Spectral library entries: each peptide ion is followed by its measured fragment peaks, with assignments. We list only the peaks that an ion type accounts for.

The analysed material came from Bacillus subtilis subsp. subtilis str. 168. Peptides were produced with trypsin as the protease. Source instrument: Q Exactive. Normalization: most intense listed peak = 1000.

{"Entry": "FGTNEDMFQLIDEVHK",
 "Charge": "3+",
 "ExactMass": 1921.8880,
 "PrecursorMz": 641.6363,
 "mz": [101.0715, 104.0530, 110.0716, 120.0810, 129.1024, 130.0861, 147.1129, 177.1019, 205.0978, 216.0984, 244.0925, 245.0766, 251.1214, 266.1613, 276.1326, 279.1167, 284.1718, 359.1193, 383.2418, 512.2805, 549.2333, 627.3098, 740.3933, 777.2867, 853.4772, 964.5063],
 "height": [73, 64, 156, 1000, 143, 44, 65, 39, 76, 30, 28, 31, 94, 95, 71, 51, 176, 37, 58, 35, 34, 172, 154, 40, 142, 49],
 "annotation": ["imm Q", "imm M", "imm H", "imm F", "y1-H2O", "y1-NH3", "y1", "a2", "b2", "internal TN", "internal NE", "internal ED", "internal MF-CO", "y2-H2O", "internal FQ", "internal MF", "y2", "internal NED", "y3", "y4", "b5", "y5", "y6", "b7-H2O", "y7", "y8-NH3"]}
Est. probability: 0.99

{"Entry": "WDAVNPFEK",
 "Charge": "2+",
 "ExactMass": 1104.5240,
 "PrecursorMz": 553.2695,
 "mz": [120.0812, 129.1026, 130.0863, 147.1129, 159.0916, 258.1447, 302.1139, 374.1710, 520.2771, 634.3173, 804.4214, 919.4475],
 "height": [256, 420, 205, 305, 1000, 158, 166, 107, 602, 175, 266, 319],
 "annotation": ["imm F", "y1-H2O", "y1-NH3", "y1", "imm W", "y2-H2O", "b2", "internal PFE", "y4", "y5", "y7", "y8"]}
Est. probability: 0.99

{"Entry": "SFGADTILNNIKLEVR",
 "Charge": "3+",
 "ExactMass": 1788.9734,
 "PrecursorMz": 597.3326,
 "mz": [120.0813, 129.0664, 175.1193, 187.1450, 200.1401, 207.1134, 215.1396, 217.0832, 228.1347, 235.1086, 244.0933, 274.1880, 292.1294, 345.1413, 403.2302, 516.3149, 606.3810, 644.4084, 871.5354, 985.5838, 1081.6294, 1098.6661, 1312.7917, 1427.8240, 1555.8867],
 "height": [324, 40, 87, 42, 116, 1000, 38, 49, 45, 166, 39, 150, 129, 80, 43, 56, 51, 90, 70, 258, 59, 409, 61, 105, 229],
 "annotation": ["imm F", "internal GA", "y1", "internal TI-CO", "internal LN-CO", "a2", "internal TI", "internal DT", "internal LN", "b2", "internal GAD", "y2", "b3", "internal GADT", "y3", "y4", "y10^2+", "y5", "y7", "y8", "y9-NH3", "y9", "y11", "y12", "y14"]}
Est. probability: 0.99